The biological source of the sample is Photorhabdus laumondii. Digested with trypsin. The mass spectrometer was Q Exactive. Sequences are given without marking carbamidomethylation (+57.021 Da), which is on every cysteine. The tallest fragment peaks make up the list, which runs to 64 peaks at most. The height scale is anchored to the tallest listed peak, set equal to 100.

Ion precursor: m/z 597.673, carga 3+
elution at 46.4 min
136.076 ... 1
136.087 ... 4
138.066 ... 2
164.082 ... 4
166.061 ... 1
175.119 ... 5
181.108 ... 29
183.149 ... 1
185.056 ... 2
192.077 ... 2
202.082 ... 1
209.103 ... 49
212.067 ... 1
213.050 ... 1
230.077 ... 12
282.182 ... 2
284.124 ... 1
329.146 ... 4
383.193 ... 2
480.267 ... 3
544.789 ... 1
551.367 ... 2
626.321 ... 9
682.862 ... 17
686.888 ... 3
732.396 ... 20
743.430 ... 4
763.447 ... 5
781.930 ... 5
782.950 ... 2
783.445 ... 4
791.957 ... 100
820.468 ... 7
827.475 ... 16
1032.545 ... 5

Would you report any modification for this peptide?
None to report.

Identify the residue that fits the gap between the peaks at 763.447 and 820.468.
The two peaks differ by 57.021; this matches glycine (G), residue mass 57.021.

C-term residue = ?
R, that is, arginine.

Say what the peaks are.
175.119  y1 +R
763.447  y6
820.468  y7 +G
1032.545  y9 +PD
686.888  y12^2 +AIR
743.430  y13^2 +L
791.957  y14^2 +P
827.475  y15^2 +A
209.103  b2 +HA
782.950  y14-H2O^2
783.445  y14-NH3^2
181.108  a2
282.182  int. APL
551.367  int. PLAIR

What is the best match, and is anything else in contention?
- HAPLAIRPDGSLFQLR [99%]

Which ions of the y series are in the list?
y1, y6, y7, y9, y12, y13, y14 and y15.

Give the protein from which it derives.
D-amino acid dehydrogenase (dadA, Q7N3Z6), residues 72 to 87.

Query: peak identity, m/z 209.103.
The identity of the m/z 209.103 peak is b2: the first 2 residues (HA), charge 1+.

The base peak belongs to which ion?
mz=791.957; ion=y14^2; description=the last 14 residues (PLAIRPDGSLFQLR), charge 2+